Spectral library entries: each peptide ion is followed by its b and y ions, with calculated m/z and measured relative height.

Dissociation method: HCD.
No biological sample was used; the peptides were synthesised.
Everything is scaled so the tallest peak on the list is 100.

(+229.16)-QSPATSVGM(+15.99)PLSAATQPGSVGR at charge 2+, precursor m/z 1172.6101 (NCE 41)
175.1190 : 16% <y_1>
232.1404 : 9% <y_2>
331.2088 : 5% <y_3>
358.2288 : 100% <b_1>
445.2608 : 64% <b_2>
475.2623 : 4% <y_5>
542.3136 : 4% <b_3>
572.3151 : 44% <y_6>
613.3507 : 21% <b_4>
700.3737 : 9% <y_7>
714.3984 : 20% <b_5>
801.4304 : 32% <b_6>
900.4988 : 10% <b_7>
943.4955 : 10% <y_10>
957.5203 : 19% <b_8>
1030.5276 : 9% <y_11>
1104.5557 : 3% <b_9>
1143.6117 : 2% <y_12>
1240.6644 : 22% <y_13>

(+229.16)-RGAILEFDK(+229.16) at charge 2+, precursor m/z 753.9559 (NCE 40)
376.2757 : 100% <y_1>
386.2713 : 25% <b_1>
435.2740 : 2% <b_6++>
443.2928 : 3% <b_2>
491.3027 : 11% <y_2>
497.2946 : 25% <y_6++>
514.3299 : 5% <b_3>
566.3217 : 5% <b_8++>
627.4139 : 7% <b_4>
638.3711 : 20% <y_3>
740.4980 : 6% <b_5>
767.4137 : 13% <y_4>
869.5406 : 21% <b_6>
880.4977 : 13% <y_5>
993.5818 : 6% <y_6>
1016.6090 : 6% <b_7>
1064.6189 : 3% <y_7>
1121.6404 : 15% <y_8>
1131.6360 : 80% <b_8>

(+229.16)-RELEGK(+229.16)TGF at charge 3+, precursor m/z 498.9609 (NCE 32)
166.0863 : 38% <y_1>
193.6393 : 5% <b_1++>
223.1077 : 32% <y_2>
258.1606 : 27% <b_2++>
314.7026 : 6% <b_3++>
324.1554 : 12% <y_3>
379.2239 : 65% <b_4++>
407.7346 : 11% <b_5++>
586.3636 : 17% <b_6++>
665.3982 : 10% <b_8++>
681.4133 : 13% <y_4>
738.4348 : 100% <y_5>
867.4774 : 30% <y_6>
980.5614 : 21% <y_7>
1109.6040 : 9% <y_8>

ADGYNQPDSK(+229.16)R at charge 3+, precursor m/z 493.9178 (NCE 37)
175.1190 : 37% <y_1>
187.0713 : 19% <b_2>
244.0928 : 7% <b_3>
310.2081 : 35% <y_3++>
367.7216 : 5% <y_4++>
416.2479 : 63% <y_5++>
480.2772 : 26% <y_6++>
537.2987 : 69% <y_7++>
618.8303 : 21% <y_8++>
647.3411 : 100% <y_9++>
704.8546 : 34% <y_10++>
831.4886 : 27% <y_5>

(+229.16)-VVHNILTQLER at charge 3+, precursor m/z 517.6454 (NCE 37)
175.1190 : 12% <y_1>
283.1866 : 52% <b_3++>
304.1616 : 2% <y_2>
329.2386 : 12% <b_1>
340.2081 : 100% <b_4++>
396.7501 : 11% <b_5++>
417.2456 : 4% <y_3>
428.3070 : 38% <b_2>
453.2921 : 1% <b_6++>
545.3042 : 6% <y_4>
565.3660 : 19% <b_3>
646.3519 : 27% <y_5>
679.4089 : 5% <b_4>
759.4359 : 26% <y_6>
872.5200 : 6% <y_7>
986.5629 : 3% <y_8>

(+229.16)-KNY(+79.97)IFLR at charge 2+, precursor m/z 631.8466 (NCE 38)
175.1190 : 100% <y_1>
288.2030 : 22% <y_2>
435.2714 : 5% <y_3>
472.3081 : 21% <b_2>
548.3555 : 5% <y_4>
715.3378 : 36% <b_3>
828.4218 : 25% <b_4>
905.4281 : 4% <y_6>
975.4902 : 19% <b_5>

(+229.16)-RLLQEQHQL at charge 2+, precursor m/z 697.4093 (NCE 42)
132.1019 : 10% <y_1>
260.1605 : 9% <y_2>
370.7527 : 13% <b_4++>
386.2713 : 33% <b_1>
397.2194 : 25% <y_3>
435.2740 : 73% <b_5++>
499.3032 : 89% <b_6++>
567.8327 : 56% <b_7++>
612.4395 : 18% <b_3>
631.8620 : 15% <b_8++>
740.4980 : 26% <b_4>
869.5406 : 100% <b_5>
997.5992 : 91% <b_6>
1134.6581 : 14% <b_7>